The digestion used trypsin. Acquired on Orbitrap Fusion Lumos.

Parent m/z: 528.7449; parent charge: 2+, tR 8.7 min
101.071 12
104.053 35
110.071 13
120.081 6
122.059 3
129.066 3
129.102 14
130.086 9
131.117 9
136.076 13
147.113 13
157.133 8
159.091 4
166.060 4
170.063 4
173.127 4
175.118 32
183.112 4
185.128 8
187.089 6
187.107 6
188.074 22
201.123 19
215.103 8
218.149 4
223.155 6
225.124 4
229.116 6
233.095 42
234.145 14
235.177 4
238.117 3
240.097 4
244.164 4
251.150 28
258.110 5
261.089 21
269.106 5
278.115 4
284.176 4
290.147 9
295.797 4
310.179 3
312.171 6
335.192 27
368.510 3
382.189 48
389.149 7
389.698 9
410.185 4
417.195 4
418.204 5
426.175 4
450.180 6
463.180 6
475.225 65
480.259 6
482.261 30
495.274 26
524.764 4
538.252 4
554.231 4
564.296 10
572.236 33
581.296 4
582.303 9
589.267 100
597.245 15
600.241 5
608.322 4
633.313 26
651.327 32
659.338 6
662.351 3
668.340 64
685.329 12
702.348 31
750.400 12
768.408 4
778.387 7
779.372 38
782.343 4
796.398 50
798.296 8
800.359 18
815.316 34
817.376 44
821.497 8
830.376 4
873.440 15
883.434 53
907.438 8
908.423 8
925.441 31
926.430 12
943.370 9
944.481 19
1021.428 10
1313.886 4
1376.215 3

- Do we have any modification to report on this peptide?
  No modification to report.

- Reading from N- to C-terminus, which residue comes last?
  Lysine [K].

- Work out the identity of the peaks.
  m/z 147.11: y1 +K
m/z 234.15: y2 +S
m/z 335.19: y3 +T
m/z 482.26: y4 +F
m/z 668.34: y5 +W
m/z 796.40: y6 +Q
m/z 925.44: y7 +E
m/z 261.09: b2 +ME
m/z 389.15: b3 +Q
m/z 129.10: y1-H2O
m/z 130.09: y1-NH3
m/z 778.39: y6-H2O
m/z 779.37: y6-NH3
m/z 389.70: y6-H2O^2
m/z 907.44: y7-H2O
m/z 908.42: y7-NH3
m/z 233.10: a2
m/z 101.07: Q immonium
m/z 104.05: M immonium
m/z 120.08: F immonium
m/z 159.09: W immonium

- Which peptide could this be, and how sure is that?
  MEQWFTSK 0.99
Looks chimeric with: LHMLSSVDLNGQDR, 3+, precursor 528.93. Ions: y1 175.12, b2 251.15, y2 290.15, b3 382.19, y3 418.20, y4 475.23, b4 495.27, b5 582.30, y5 589.27, y6 702.35, b7 768.41, y7 817.38, b8 883.43